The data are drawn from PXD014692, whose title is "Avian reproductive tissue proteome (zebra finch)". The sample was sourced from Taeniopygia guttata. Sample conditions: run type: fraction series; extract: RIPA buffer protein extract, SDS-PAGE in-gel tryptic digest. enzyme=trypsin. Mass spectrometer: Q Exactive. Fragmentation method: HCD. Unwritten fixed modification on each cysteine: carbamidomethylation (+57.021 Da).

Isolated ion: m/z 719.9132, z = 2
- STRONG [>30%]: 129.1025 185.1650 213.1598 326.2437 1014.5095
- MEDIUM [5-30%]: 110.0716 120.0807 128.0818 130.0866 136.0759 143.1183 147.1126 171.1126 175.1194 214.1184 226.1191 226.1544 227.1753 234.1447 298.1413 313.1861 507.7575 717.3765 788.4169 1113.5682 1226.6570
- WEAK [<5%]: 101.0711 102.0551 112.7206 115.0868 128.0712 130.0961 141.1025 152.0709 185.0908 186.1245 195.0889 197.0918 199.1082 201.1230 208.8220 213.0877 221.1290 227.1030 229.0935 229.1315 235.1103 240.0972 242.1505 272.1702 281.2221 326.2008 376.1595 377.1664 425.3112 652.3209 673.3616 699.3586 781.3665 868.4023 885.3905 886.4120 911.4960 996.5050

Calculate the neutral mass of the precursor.
Result 1437.812 Da; calc: (m/z − 1.00728) × 2.

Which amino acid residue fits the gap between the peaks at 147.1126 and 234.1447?
Subtraction gives 87.0321, which matches the residue mass of serine (S) (87.0320).

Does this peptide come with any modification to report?
No modification to report.

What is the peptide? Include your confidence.
- VILVPEAPKEESK [near certain]

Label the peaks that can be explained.
m/z 102.0551: immonium E
m/z 129.1025: y1-H2O
m/z 130.0866: y1-NH3
m/z 147.1126: y1
m/z 185.1650: a2
m/z 199.1082: internal PE-CO
m/z 213.1598: b2
m/z 226.1544: internal PK
m/z 227.1030: internal PE
m/z 227.1753: internal IL
m/z 234.1447: y2
m/z 298.1413: internal PEA
m/z 326.2437: b3
m/z 425.3112: b4
m/z 507.7575: y9^2+
m/z 717.3765: y6
m/z 788.4169: y7
m/z 996.5050: y9-H2O
m/z 1014.5095: y9
m/z 1113.5682: y10
m/z 1226.6570: y11